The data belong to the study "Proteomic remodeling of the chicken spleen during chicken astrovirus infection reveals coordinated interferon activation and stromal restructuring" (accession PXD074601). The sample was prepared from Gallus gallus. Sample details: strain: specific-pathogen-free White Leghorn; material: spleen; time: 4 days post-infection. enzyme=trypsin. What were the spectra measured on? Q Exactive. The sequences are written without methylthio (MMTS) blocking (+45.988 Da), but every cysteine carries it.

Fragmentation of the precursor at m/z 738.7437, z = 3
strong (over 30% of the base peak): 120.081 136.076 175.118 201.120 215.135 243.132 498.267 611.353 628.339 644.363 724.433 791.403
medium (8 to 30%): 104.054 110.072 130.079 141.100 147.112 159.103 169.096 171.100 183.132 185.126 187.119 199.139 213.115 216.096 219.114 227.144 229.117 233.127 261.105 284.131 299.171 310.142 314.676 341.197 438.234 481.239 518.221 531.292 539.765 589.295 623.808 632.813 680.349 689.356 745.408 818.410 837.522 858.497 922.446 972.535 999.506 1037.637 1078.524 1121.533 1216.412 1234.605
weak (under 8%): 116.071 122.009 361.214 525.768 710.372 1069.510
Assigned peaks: 136.076: imm Y, 141.100: a2, 169.096: b2, 175.118: y1, 310.142: int. DPP, 438.234: int. PPKD, 481.239: y4-NH3, 498.267: y4, 539.765: b10²⁺, 589.295: b11²⁺, 611.353: y5, 623.808: b12-H2O²⁺, 632.813: b12²⁺, 680.349: b13-H2O²⁺, 689.356: b13²⁺, 724.433: y6, 818.410: b8, 837.522: y7, 1037.637: y9, 1078.524: b10
ID: APPKDPPDPYVSLLLLPPER
Chance of being right: 0.99
Modifications: none
Theoretical neutral mass: 2213.2096 Da
Precursor error: -0.2 ppm
Intensity explained: 42%
Backbone bonds with an ion: 10 of 19
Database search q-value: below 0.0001
Stretches of unproven order: A1-P2, P3-D8, P9-Y10, P17-E19
Likely also present: LEICNLTPDALTK/2 at m/z 738.87, with 147.112: y1, 243.132: b2, 644.363: y6, 745.408: y7, 858.497: y8, 972.535: y9, 1121.533: y10